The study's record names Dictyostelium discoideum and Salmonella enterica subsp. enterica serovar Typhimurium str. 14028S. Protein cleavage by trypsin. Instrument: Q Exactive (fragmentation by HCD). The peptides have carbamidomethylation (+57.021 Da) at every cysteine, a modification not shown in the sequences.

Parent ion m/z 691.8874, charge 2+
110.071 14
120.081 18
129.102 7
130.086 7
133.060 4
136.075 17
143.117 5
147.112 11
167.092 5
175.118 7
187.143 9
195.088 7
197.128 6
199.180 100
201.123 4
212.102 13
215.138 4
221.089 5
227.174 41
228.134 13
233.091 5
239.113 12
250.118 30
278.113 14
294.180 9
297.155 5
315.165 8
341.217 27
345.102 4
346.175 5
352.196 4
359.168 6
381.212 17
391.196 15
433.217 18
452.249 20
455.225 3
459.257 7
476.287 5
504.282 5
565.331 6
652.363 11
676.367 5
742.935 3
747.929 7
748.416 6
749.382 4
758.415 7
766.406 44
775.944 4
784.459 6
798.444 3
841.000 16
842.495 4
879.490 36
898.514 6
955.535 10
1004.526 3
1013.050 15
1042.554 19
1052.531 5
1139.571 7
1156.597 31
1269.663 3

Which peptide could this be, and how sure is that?
LLNYINSIASFK
Confidence: 0.99

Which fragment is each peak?
Imm-F: 120.081
y1-H2O: 129.102
y1-NH3: 130.086
Imm-Y: 136.075
y1: 147.112
a2: 199.180
int(SI): 201.123
b2: 227.174
int(LN): 228.134
int(NY-CO): 250.118
int(NY): 278.113
y2: 294.180
int(INS-H2O): 297.155
int(INS): 315.165
b3: 341.217
y3: 381.212
int(LNY): 391.196
y4: 452.249
a4: 476.287
b4: 504.282
y5: 565.331
y6: 652.363
y7-NH3: 749.382
y7: 766.406
y8: 879.490
y9: 1042.554
y10-NH3: 1139.571
y10: 1156.597

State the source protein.
ATP synthase subunit alpha, mitochondrial (atp1, Q9XPJ9, Dictyostelium discoideum), residues 480 to 491.

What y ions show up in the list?
y1, y2, y3, y4, y5, y6, y7, y8, y9 and y10.

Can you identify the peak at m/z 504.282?
What appears at m/z 504.282 is b4, namely the first 4 residues (LLNY), charge 1+.

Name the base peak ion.
m/z 199.180 is a2: the first 2 residues (LL), charge 1+, minus CO.